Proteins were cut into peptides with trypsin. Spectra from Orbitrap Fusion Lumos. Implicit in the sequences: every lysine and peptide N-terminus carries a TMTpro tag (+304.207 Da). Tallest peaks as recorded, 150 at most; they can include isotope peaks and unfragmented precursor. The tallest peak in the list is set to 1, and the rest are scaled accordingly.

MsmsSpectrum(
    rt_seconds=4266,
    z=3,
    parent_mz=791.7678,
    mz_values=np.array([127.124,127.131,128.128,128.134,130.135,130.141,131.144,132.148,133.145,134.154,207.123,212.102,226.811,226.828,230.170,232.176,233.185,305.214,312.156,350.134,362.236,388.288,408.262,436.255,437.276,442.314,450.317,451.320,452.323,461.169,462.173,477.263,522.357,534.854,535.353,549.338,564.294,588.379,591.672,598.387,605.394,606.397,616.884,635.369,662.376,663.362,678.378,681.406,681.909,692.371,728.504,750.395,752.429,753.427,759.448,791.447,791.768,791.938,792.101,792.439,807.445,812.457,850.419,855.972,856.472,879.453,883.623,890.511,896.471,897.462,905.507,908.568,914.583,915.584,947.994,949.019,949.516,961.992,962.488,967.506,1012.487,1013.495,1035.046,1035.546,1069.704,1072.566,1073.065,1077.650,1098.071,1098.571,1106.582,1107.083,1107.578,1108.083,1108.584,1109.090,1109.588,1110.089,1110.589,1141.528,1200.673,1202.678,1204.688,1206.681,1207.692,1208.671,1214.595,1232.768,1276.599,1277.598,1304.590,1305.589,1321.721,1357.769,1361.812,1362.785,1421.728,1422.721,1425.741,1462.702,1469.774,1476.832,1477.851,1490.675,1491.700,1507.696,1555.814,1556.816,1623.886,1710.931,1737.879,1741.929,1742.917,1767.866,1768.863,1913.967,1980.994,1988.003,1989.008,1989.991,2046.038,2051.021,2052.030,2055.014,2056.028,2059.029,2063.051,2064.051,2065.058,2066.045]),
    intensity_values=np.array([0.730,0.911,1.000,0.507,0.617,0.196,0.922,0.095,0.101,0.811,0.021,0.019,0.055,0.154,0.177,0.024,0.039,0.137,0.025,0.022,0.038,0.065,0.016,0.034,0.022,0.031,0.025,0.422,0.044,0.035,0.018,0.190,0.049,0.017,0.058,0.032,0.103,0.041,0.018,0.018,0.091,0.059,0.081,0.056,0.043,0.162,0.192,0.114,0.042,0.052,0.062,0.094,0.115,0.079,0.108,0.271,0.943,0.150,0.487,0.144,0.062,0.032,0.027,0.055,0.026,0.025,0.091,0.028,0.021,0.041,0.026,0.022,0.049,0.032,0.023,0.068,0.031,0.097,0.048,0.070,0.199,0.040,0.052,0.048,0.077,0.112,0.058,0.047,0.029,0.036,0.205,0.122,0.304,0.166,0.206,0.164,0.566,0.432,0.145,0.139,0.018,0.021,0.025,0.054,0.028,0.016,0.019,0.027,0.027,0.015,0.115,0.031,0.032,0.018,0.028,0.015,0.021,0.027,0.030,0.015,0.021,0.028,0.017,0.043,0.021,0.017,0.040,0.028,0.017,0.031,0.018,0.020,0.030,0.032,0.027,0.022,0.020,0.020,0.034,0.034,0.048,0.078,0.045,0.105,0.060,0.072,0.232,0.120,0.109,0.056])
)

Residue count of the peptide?
Number of residues: 12.

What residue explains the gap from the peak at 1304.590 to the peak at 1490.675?
The gap amounts to 186.085; the matching residue is tryptophan (W) at residue mass 186.079.

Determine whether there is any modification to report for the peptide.
No modifications to list.

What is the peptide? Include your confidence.
GDSVSFDEYWKK (firm)

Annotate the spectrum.
128.128 tag reporter, 791.768 precursor+++, 131.144 tag reporter, 127.131 tag reporter, 134.154 tag reporter, 127.124 tag reporter, 130.135 tag reporter, 128.134 tag reporter, 792.101 precursor+++ isotope, 451.320 y1, 1012.487 b7, 130.141 tag reporter, 477.263 b2, 663.362 b4, 792.439 precursor+++ 2nd isotope, 1141.528 b8, 305.214 whole tag, 1304.590 b9, 681.406 y5++, 564.294 b3, 133.145 tag reporter, 961.992 b11++, 132.148 tag reporter, 750.395 b5, 883.623 y2, 616.884 y4++, 1069.704 y3, 949.019 y10++, 535.353 y3++, 635.369 a4, 855.972 y8++, 962.488 b11++ isotope, 452.323 y1 isotope, 1490.675 b10, 681.909 y5++ isotope, 897.462 b6, 1013.495 b7 isotope, 362.236 b1, 812.457 y7++, 949.516 y10++ isotope, 442.314 y2++, 1305.589 b9 isotope, 1710.931 y8, 1361.812 y5, 1476.832 y6, 1276.599 a9, 1232.768 y4, 856.472 y8++ isotope, 905.507 y9++, 879.453 b6-H2O, 350.134 SFD internal, 1623.886 y7, 1277.598 a9 isotope

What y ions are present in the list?
y1, y2, y3, y4, y5, y6, y7, y8, y9 and y10.

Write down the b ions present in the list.
b1, b2, b3, b4, b5, b6, b7, b8, b9, b10 and b11.

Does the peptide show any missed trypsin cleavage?
Missed after K11; count 1.